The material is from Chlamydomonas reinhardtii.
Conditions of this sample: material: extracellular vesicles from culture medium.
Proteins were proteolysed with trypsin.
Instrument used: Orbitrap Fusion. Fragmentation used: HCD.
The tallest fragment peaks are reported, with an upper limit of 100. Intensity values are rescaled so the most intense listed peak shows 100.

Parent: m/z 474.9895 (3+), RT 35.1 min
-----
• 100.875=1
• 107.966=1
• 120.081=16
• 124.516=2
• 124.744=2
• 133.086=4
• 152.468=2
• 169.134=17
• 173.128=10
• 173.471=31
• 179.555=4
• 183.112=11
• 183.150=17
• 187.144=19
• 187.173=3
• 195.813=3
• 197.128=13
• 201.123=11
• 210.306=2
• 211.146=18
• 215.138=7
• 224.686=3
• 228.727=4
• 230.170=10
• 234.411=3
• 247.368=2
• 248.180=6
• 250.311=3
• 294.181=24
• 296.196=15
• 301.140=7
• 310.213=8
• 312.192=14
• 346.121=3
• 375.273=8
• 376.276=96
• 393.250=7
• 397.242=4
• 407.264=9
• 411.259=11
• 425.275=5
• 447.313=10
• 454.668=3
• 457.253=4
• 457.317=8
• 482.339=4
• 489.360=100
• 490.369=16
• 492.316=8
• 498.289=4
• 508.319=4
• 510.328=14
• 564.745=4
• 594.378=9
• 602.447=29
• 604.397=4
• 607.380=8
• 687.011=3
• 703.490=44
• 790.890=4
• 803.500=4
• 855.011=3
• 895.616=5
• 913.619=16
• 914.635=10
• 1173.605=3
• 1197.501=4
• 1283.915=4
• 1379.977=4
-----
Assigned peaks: y1 +K(+229.16) 376.276 | y2 +I 489.360 | y3 +L 602.447 | y4 +T 703.490 | y6 +PI 913.619 | y6^2 457.317 | b2 +VT 201.123 | b4 +LP 411.259 | b5 +V 510.328 | b6 +P 607.380 | y6-H2O 895.616 | b2-H2O 183.112 | b3-H2O 296.196 | b4-H2O 393.250 | b5-H2O 492.316 | b8-H2O 803.500 | a2 173.128 | internal PV-CO 169.134 | internal LP-CO 183.150 | internal TL-CO 187.144 | internal PV 197.128 | internal LP 211.146 | internal TL 215.138 | internal PVP 294.181 | internal LPV 310.213 | internal TLP 312.192 | internal LPVP 407.264 | internal PITL 425.275 | intact tag 230.170
Likeliest peptide: VTLPVPITLIK(+229.16)
How sure: 0.99
Close rivals: none close
Chemical formula: C66[13C]4H124N13[15N]O16
Calculated monoisotopic mass: 1421.9424 Da
Precursor mass error: +3.0 ppm
Observed mass: 1421.947 Da
Stretches of unproven order: V1-T2, L3-P4